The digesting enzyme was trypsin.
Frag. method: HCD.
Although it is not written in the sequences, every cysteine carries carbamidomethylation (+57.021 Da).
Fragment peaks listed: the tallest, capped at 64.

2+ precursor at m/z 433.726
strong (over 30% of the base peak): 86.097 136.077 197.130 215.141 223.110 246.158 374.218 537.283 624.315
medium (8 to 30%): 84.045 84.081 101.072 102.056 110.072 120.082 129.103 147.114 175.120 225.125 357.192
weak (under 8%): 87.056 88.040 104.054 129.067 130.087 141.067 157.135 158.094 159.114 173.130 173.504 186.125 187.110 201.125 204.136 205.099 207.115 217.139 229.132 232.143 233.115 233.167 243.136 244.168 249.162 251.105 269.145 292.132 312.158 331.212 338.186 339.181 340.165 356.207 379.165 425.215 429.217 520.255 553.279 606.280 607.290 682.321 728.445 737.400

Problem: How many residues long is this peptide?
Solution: 7 amino acid residues.

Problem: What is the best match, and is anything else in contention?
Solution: {"ELSYQAR": 0.99}

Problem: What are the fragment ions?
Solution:
y5	624.315
a2	215.141
immonium Y	136.077
immonium L/I	86.097
y3	374.218
y4	537.283
int SY-28	223.110
y2	246.158
y1	175.120
y3-17	357.192
immonium E-18	84.045
a1	102.056
b2-18	225.125
immonium Q	101.072
b3-18	312.158
int SY	251.105
y1-17	158.094
b2	243.136
y5-17	607.290
y6	737.400
int LS	201.125
int LS-28	173.130
int SYQ	379.165
int YQ	292.132
y4-17	520.255
precursor-17^2+	425.215
y2-17	229.132
y3-18	356.207
y4^2+	269.145